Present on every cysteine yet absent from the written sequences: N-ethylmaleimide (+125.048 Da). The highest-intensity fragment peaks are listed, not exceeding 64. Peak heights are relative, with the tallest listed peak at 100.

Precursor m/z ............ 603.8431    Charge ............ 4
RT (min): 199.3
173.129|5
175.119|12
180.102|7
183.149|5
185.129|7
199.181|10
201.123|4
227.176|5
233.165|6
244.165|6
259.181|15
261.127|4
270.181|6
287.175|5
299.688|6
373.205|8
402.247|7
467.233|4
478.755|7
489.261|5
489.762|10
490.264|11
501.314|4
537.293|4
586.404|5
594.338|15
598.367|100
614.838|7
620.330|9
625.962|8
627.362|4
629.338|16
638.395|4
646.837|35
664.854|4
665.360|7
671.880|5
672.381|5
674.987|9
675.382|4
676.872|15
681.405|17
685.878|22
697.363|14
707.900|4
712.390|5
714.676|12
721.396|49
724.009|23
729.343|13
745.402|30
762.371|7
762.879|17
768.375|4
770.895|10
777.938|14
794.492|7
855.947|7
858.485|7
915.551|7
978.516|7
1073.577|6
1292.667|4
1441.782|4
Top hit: TKFIHFIDAPSLALIM[Oxidation]PVVQR
Posterior probability: 0.99
Modified residues: oxidation on M16
Theoretical neutral mass: 2411.3399 Da
Error: +1.4 ppm
Intensity explained: 54%
Bond coverage: 11 of 20
Species: Drosophila melanogaster
Precursor neutral mass: 2411.343 Da
Stretches of unproven order: T1-H5, F6-A9, P10-S11, V19-Q20
Annotated peaks:
173.129|5 <int. SL-CO>
175.119|12 <y1>
180.102|7 <unknown>
183.149|5 <unknown>
185.129|7 <int. LA>
199.181|10 <int. LI-CO>
201.123|4 <int. SL>
227.176|5 <int. LI>
233.165|6 <unknown>
244.165|6 <unknown>
259.181|15 <unknown>
261.127|4 <int. IM[Oxidation]>
270.181|6 <unknown>
287.175|5 <unknown>
299.688|6 <y5^2>
373.205|8 <y6^2>
402.247|7 <y3>
467.233|4 <unknown>
478.755|7 <unknown>
489.261|5 <unknown>
489.762|10 <unknown>
490.264|11 <unknown>
501.314|4 <y4>
537.293|4 <b9^2>
586.404|5 <unknown>
594.338|15 <unknown>
598.367|100 <y5>
614.838|7 <unknown>
620.330|9 <b11-H2O^2>
625.962|8 <unknown>
627.362|4 <b5>
629.338|16 <b11^2>
638.395|4 <unknown>
646.837|35 <unknown>
664.854|4 <unknown>
665.360|7 <unknown>
671.880|5 <unknown>
672.381|5 <unknown>
674.987|9 <unknown>
675.382|4 <unknown>
676.872|15 <b12-H2O^2>
681.405|17 <y6-CH4SO>
685.878|22 <b12^2>
697.363|14 <unknown>
707.900|4 <unknown>
712.390|5 <b13-H2O^2>
714.676|12 <unknown>
721.396|49 <b13^2>
724.009|23 <unknown>
729.343|13 <unknown>
745.402|30 <y6>
762.371|7 <unknown>
762.879|17 <unknown>
768.375|4 <unknown>
770.895|10 <unknown>
777.938|14 <b14^2>
794.492|7 <y7-CH4SO>
855.947|7 <unknown>
858.485|7 <y7>
915.551|7 <unknown>
978.516|7 <unknown>
1073.577|6 <b9>
1292.667|4 <unknown>
1441.782|4 <b13>

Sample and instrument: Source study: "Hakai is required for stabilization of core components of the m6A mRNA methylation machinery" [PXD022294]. Sample: Drosophila melanogaster. Sample conditions: strain: S2R+; material: cells; genotype: control knockdown (lacZ dsRNA). Protease: trypsin. Acquisition details: instrument Q Exactive Plus, fragmentation HCD.